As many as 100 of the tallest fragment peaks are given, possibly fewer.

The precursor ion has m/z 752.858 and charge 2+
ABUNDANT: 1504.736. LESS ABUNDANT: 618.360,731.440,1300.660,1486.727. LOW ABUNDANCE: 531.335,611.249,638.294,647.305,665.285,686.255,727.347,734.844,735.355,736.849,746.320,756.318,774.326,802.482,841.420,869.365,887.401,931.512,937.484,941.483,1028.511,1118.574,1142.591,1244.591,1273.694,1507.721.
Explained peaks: 727.35: y7; 941.48: y9; 1028.51: y10; 1244.59: y12; 665.29: b6
Best match: PYSESTIGASFMSK (confidence 90%)
PTMs: none | Elemental formula: C66H101N15O23S | Calculated monoisotopic mass: 1503.6915 Da | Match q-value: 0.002 | Neutral mass: 1503.701 Da | Residues the ladder does not order: P1-Y2, S3-E4, G8-K14

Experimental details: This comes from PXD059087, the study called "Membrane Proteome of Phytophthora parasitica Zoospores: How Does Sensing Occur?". Sample origin: Phytophthora nicotianae. Conditions of this sample: material: zoospore flagella membrane fraction; time: zoospore stage; medium: V8 liquid medium, then 2% water agar for 7 days, zoospores released in water; extract: membrane-enriched (Mem-PER), SDS-PAGE gel band in-gel tryptic digest. Protease used: trypsin. The instrument used was timsTOF Pro.